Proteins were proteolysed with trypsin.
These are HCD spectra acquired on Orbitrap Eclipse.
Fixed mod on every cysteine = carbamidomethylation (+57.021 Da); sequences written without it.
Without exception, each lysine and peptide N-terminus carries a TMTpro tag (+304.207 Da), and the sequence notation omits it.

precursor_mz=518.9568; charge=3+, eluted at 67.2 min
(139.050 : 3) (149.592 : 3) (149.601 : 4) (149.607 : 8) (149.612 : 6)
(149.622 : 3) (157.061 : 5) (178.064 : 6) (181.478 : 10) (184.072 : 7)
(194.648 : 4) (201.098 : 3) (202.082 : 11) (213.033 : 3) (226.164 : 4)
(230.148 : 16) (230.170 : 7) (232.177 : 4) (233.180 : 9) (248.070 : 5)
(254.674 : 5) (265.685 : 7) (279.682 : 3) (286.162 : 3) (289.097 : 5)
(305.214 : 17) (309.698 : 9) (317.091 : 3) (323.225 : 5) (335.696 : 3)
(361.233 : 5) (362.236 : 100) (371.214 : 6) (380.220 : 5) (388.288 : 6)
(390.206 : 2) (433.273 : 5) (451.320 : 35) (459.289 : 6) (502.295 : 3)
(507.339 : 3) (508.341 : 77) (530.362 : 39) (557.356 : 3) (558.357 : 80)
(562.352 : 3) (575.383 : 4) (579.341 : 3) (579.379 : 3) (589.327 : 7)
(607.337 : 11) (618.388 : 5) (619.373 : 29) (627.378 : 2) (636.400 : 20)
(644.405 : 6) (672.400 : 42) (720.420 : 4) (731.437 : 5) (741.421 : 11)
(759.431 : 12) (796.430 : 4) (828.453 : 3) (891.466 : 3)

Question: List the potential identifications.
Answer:
1) GPVNSCQGK, probability 0.99

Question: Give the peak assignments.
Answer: 362.236 (b1), 558.357 (b3), 508.341 (y2), 672.400 (b4), 530.362 (a3), 451.320 (y1), 619.373 (y3-NH3), 636.400 (y3), 305.214 (whole tag), 759.431 (b5), 741.421 (b5-H2O), 202.082 (internal NS), 184.072 (internal NS-H2O), 644.405 (a4), 459.289 (b2), 248.070 (internal SC), 254.674 (y2 2+), 731.437 (a5), 618.388 (y3-H2O), 289.097 (internal CQ), 226.164 (y1 2+), 796.430 (y4), 390.206 (y4-NH3 2+)